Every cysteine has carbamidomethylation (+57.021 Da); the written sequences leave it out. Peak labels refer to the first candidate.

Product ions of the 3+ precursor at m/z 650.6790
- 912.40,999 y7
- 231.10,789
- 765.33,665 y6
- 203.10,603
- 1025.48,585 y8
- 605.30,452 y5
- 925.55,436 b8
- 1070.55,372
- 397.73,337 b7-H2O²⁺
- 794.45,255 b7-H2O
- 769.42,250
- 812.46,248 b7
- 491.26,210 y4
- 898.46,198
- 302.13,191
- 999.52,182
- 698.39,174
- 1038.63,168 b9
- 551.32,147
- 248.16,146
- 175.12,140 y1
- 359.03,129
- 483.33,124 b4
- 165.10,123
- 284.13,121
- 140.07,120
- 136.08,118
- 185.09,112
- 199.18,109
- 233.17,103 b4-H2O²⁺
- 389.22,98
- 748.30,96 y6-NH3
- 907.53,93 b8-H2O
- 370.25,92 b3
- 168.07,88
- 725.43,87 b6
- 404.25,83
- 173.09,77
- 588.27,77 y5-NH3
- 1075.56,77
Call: KLQINQSIIFCNSTQR
Confidence: almost certain
Molecular formula: C83H140N26O26S | Bond coverage: 10 of 15 | Protein match: ATP-dependent RNA helicase cgh-1 (cgh-1, Q95YF3) | Species: Caenorhabditis elegans | Observed mass: 1949.015 Da

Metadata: This one is from Caenorhabditis elegans. Young adult worms sonicated in PTS buffer; biotinylated proteins enriched on streptavidin agarose; reduced, alkylated, trypsin digested, detergent removed, C18 desalted. Conditions of this sample: material: whole animals, neuronal proteins labelled by TurboID; genotype: pan-neuronal pkc-1(A160E) gain of function; pan-neuronal TurboID; time: young adult; extract: streptavidin-enriched proteins, total peptides. The peptides result from digestion with trypsin. The instrument was Q Exactive HF, and the fragmentation method was HCD.